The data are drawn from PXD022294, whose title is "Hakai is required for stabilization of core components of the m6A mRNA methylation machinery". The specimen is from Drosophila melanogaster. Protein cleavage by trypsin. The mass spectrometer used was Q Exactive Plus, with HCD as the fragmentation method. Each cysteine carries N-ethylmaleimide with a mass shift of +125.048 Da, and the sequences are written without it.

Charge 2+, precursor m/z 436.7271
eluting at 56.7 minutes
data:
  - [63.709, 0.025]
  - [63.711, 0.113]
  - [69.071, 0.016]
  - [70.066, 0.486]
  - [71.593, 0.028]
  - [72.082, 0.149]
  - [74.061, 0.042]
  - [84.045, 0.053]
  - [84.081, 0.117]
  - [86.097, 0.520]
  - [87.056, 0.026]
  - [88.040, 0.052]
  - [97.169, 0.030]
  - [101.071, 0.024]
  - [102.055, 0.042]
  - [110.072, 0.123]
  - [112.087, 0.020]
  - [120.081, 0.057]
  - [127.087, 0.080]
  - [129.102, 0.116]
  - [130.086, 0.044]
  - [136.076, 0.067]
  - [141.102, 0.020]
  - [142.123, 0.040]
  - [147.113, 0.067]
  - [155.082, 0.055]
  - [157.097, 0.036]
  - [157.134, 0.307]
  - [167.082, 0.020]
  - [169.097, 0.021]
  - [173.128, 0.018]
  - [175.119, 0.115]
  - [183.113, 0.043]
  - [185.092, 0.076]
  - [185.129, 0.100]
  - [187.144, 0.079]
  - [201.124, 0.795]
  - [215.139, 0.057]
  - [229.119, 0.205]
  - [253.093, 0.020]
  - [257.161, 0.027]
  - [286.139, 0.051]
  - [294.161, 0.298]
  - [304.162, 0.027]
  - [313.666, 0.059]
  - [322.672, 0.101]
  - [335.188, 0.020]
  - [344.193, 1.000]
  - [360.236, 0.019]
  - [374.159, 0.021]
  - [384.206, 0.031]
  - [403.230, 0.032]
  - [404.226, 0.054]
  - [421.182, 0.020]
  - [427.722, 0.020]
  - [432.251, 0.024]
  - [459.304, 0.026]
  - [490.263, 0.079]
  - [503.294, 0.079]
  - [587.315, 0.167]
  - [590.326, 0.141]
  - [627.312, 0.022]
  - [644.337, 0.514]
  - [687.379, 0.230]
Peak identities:
175.119	y1 +R
304.162	y2 +E
403.230	y3 +V
490.263	y4 +S
587.315	y5 +P
294.161	y5++
644.337	y6 +G
322.672	y6++
229.119	b2 +DL
286.139	b3 +G
627.312	y6-NH3
313.666	y6-H2O++
88.040	a1
201.124	a2
427.722	precursor-H2O++
127.087	int. GP-CO
155.082	int. GP
157.097	int. PS-CO
167.082	int. PS-H2O
185.092	int. PS
70.066	immonium P
72.082	immonium V
84.045	immonium E-H2O
86.097	immonium L/I
102.055	immonium E
112.087	immonium R-NH3
Interpretation: DLGPSVER (99%)
Modified residues: none
Monoisotopic mass: 871.4399 Da
Error: -0.3 ppm
Explained intensity: 55%
Backbone bonds with an ion: 6 of 7
Residues the ladder does not order: D1-L2